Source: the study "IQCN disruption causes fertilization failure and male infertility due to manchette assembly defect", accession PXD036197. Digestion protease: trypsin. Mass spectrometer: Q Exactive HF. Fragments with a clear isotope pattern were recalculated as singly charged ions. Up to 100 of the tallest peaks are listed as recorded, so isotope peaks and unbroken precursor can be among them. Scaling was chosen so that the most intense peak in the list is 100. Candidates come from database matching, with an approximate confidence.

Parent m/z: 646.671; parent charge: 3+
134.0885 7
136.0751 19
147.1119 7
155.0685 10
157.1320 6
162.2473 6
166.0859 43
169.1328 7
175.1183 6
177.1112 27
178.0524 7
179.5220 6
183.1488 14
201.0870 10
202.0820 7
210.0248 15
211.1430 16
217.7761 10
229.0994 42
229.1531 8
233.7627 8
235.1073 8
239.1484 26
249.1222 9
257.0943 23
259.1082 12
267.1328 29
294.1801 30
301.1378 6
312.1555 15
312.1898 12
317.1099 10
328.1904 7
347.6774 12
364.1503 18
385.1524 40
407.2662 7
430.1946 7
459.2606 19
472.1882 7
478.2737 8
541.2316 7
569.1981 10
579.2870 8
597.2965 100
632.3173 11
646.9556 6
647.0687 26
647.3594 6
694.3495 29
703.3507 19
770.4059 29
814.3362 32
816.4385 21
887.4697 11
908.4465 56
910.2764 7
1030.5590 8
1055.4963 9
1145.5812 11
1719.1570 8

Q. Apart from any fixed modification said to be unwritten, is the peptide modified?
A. No modifications to list.

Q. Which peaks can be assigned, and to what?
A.
- 147.1119: y1+ +K
- 294.1801: y2+ +F
- 407.2662: y3+ +L
- 770.4059: y6+ +AEY
- 1030.5590: y8+ +FL
- 1145.5812: y9+ +D
- 597.2965: b5+
- 694.3495: b6+ +P
- 347.6774: b6++
- 908.4465: b8+ +VD
- 1055.4963: b9+ +F
- 239.1484: b2-NH3+
- 579.2870: b5-H2O+
- 312.1555: internal-DPV
- 364.1503: internal-AEY
- 136.0751: imm. Y

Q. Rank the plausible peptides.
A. VRPEDPVDFLAEYLFK
Posterior probability: 0.99

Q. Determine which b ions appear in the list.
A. b5, b6, b8 and b9.

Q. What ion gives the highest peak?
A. The identity of the m/z 597.2965 peak is b5+: the first 5 residues (VRPED), charge 1+.

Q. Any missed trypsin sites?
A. No.

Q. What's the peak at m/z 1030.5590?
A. The peak at m/z 1030.5590 is the ion y8+, which here means the last 8 residues (FLAEYLFK), charge 1+.